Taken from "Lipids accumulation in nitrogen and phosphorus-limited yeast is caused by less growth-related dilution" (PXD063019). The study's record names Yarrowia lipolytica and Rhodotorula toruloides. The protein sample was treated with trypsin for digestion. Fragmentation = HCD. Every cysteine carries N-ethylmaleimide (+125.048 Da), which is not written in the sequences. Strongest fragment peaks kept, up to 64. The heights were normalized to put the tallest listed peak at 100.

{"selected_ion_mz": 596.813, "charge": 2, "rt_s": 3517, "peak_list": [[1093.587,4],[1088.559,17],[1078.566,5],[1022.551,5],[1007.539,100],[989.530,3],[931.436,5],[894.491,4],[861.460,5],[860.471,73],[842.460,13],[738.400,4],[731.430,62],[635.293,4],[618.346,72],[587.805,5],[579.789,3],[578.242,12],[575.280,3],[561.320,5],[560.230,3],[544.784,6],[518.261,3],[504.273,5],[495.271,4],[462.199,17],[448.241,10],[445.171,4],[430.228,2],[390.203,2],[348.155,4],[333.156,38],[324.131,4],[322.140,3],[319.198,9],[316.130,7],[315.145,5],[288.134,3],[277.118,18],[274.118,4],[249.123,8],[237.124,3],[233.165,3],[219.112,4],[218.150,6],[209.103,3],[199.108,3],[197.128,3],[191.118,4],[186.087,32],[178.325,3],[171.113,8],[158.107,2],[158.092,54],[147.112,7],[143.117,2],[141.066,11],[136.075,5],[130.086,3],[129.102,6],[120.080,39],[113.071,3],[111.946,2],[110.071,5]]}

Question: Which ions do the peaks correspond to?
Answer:
147.11,y1
218.15,y2
319.20,y3
448.24,y4
561.32,y5
618.35,y6
731.43,y7
860.47,y8
1007.54,y9
504.27,y9^2
1078.57,y10
186.09,b2
333.16,b3
462.20,b4
575.28,b5
129.10,y1-H2O
130.09,y1-NH3
430.23,y4-H2O
842.46,y8-H2O
989.53,y9-H2O
495.27,y9-H2O^2
315.15,b3-H2O
316.13,b3-NH3
445.17,b4-NH3
158.09,a2
587.81,prec-H2O^2
143.12,IG-CO internal
171.11,IG internal
191.12,AF-CO internal
219.11,AF internal
249.12,FE-CO internal
277.12,FE internal
348.16,AFE internal
390.20,FEI internal
120.08,imm. F

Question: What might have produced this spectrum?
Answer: {"NAFEIGLETAK": "secure"}

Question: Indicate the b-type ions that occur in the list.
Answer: b2, b3, b4 and b5.

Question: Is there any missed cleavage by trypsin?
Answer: No missed sites.

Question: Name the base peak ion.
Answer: At m/z 1007.539 the ion is y9, which denotes the last 9 residues (FEIGLETAK), charge 1+.

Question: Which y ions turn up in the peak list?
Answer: y1, y2, y3, y4, y5, y6, y7, y8, y9 and y10.